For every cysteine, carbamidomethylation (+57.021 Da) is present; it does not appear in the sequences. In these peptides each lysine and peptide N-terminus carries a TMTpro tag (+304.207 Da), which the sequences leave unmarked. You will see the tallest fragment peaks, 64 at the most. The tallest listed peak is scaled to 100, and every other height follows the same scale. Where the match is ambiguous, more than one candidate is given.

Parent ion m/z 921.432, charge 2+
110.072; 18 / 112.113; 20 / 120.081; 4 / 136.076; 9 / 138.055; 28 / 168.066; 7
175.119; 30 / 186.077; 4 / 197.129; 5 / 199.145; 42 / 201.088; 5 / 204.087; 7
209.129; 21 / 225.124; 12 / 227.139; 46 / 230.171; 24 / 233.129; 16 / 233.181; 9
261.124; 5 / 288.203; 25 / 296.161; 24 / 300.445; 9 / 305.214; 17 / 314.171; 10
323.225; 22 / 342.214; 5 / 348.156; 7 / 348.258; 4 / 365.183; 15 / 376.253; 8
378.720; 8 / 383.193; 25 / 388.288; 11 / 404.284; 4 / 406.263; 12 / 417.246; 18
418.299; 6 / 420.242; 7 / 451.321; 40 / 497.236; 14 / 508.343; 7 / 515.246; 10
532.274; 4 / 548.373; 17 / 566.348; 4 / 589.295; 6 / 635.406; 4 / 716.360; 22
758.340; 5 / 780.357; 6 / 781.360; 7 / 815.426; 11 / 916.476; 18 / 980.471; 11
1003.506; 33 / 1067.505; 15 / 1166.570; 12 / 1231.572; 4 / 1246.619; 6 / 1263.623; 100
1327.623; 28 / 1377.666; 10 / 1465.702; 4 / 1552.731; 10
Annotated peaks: nothing assigned
Suggested sequence: unknown

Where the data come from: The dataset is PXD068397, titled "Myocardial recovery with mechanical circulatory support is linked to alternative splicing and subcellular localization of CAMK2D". Species sampled: Homo sapiens. The enzyme used for digestion was trypsin. Run on Q Exactive HF-X. Charge deconvolution was applied to those fragments whose charge was readable.